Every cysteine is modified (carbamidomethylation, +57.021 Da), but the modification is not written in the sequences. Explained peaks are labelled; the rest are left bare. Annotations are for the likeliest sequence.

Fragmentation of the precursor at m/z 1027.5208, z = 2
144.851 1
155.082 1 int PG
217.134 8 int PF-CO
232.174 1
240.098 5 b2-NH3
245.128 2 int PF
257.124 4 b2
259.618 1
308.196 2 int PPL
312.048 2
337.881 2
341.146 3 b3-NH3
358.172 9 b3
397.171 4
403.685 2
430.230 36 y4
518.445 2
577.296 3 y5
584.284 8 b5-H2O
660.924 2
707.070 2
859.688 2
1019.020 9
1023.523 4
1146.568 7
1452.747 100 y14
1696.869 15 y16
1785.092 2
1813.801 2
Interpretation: QQTPFPPLGQTNPAFPGEK (fairly high)
Calculated monoisotopic mass: 2053.0269 Da | Precursor mass error: +0.1 ppm | Explained intensity: 81% | Bond coverage: 5 of 18 | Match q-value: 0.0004 | Species: Mus musculus | Neutral mass: 2053.027 Da

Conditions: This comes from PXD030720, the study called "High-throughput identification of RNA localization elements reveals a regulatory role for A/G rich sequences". Source species: Mus musculus. Sample details: material: RNA pull-down eluate from differentiated neuronal cell lysate; extract: desthiobiotinylated RNA affinity purification. Digestion enzyme: trypsin. Instrument for these spectra: Q Exactive HF. Processing: isotope clusters collapsed and converted to charge 1; other peaks left as measured.